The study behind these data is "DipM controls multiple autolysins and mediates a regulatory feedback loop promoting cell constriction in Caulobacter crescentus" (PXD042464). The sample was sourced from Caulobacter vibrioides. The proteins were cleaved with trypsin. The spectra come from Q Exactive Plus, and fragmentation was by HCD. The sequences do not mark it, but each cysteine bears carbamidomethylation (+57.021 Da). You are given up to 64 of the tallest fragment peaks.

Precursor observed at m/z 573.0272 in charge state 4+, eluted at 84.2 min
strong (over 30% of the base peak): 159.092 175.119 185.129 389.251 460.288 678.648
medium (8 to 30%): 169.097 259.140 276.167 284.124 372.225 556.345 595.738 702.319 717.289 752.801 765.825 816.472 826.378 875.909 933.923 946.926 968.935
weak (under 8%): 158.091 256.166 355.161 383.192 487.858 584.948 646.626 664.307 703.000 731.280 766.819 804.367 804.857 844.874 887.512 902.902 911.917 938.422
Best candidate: ALAPADVAESEFYAGWIALTR with a calcium ion in place of two protons (+37.947 Da) (unlocalised) (prob. 90%)
Protein: Soluble lytic murein transglycosylase SdpA (sdpA, A0A0H3C7P1)
Location: 332-352
What each peak is:
| m/z | ion |
|---|---|
| 158.091 | y1-NH3+ |
| 159.092 | imm W |
| 169.097 | int. AP |
| 175.119 | y1+ |
| 185.129 | b2+ |
| 256.166 | b3+ |
| 259.140 | y2-NH3+ |
| 276.167 | y2+ |
| 284.124 | int. PAD |
| 355.161 | int. APAD |
| 372.225 | y3-NH3+ |
| 383.192 | int. PADV |
| 389.251 | y3+ |
| 460.288 | y4+ |
| 556.345 | y5-NH3+ |
| 816.472 | y7+ |
| 826.378 | y14++ |
| 875.909 | y15++ |
| 887.512 | y8+ |
| 968.935 | y17++ |